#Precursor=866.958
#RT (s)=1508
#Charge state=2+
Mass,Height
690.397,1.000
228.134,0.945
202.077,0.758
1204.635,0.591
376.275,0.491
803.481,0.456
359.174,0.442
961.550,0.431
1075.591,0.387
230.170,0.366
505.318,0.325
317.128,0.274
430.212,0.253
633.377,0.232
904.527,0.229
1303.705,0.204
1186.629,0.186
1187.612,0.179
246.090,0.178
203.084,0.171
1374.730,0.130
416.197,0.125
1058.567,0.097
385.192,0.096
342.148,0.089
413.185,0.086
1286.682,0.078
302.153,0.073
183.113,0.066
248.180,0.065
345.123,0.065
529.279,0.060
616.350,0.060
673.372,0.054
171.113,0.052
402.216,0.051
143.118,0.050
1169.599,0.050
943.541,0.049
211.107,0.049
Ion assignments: 376.275 [y1+]; 505.318 [y2+]; 633.377 [y3+]; 690.397 [y4+]; 803.481 [y5+]; 904.527 [y6+]; 961.550 [y7+]; 1075.591 [y8+]; 1204.635 [y9+]; 1303.705 [y10+]; 1374.730 [y11+]; 228.134 [b2+]; 359.174 [b3+]; 430.212 [b4+]; 529.279 [b5+]; 616.350 [y3-NH3+]; 673.372 [y4-NH3+]; 943.541 [y7-H2O+]; 1058.567 [y8-NH3+]; 1186.629 [y9-H2O+]; 1187.612 [y9-NH3+]; 1286.682 [y10-NH3+]; 211.107 [b2-NH3+]; 342.148 [b3-NH3+]; 413.185 [b4-NH3+]; 402.216 [a4+]; 143.118 [internal AV-CO]; 171.113 [internal AV]; 203.084 [internal MA]; 246.090 [internal NM]; 302.153 [internal MAV]; 317.128 [internal NMA]; 416.197 [internal NMAV]; 230.170 [intact tag]
Candidate: LNMAVENGTLGQEK[TMT6plex] (0.99)
Chemical formula: C70[13C]4H126N19[15N]O25S; Calculated mass: 1731.9028 Da; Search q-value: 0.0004; Measured neutral mass: 1731.901 Da; Residues the ladder does not order: L1-N2

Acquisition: Sample organism: Chryseobacterium sp. P567. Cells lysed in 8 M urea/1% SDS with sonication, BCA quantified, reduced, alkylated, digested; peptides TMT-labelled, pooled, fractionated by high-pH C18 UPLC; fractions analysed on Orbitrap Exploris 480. Sample details: strain: WX1; material: cells; time: 24 h; medium: doxycycline degradation medium. Protein cleavage by trypsin. Instrument and fragmentation method: Orbitrap Exploris 480, HCD.